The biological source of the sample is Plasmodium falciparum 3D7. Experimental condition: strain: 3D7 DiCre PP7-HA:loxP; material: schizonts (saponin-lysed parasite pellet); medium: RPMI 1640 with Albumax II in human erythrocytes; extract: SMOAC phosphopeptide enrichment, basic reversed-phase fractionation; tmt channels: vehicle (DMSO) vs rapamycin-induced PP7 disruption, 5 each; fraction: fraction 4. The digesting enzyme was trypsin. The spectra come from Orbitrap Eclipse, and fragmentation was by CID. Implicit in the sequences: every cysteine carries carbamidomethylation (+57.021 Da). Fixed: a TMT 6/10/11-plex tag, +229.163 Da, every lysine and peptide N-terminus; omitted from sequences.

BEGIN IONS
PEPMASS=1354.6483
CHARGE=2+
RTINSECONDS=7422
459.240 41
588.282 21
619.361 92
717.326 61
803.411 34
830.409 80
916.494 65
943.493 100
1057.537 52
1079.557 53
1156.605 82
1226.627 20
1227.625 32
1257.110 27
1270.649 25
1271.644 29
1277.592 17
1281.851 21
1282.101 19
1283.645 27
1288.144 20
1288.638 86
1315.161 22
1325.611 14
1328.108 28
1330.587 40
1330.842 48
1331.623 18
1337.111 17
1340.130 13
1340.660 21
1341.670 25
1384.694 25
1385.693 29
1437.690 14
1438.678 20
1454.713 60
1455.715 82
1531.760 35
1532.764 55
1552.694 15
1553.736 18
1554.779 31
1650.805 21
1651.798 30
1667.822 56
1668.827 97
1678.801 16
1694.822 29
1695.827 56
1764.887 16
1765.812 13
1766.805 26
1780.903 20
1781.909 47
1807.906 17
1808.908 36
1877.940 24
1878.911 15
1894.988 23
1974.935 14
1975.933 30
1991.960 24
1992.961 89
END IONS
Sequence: NDEEIINVNNFYLS[+79.9663]DNEK
Assignment confidence: very high, 99%
Other possibilities: -
Ions assigned: b2 (459.240) | b3 (588.282) | y3 (619.361) | b4 (717.326) | y5-H3PO4 (803.411) | b5 (830.409) | y6-H3PO4 (916.494) | b6 (943.493) | b7 (1057.537) | y7-H3PO4 (1079.557) | b8 (1156.605) | y8-H3PO4 (1226.627) | b9 (1270.649) | b9 isotope (1271.644) | y9-H3PO4 (1340.660) | y9-H3PO4 isotope (1341.670) | b10 (1384.694) | b10 isotope (1385.693) | y10-H3PO4 (1454.713) | y10-H3PO4 isotope (1455.715) | b11 (1531.760) | b11 isotope (1532.764) | y10 (1552.694) | y12-H3PO4 (1667.822) | y12-H3PO4 isotope (1668.827) | b12 (1694.822) | b12 isotope (1695.827) | y12 (1765.812) | y12 isotope (1766.805) | y13-H3PO4 (1780.903) | b13 (1807.906) | b13 isotope (1808.908) | y14 (1991.960)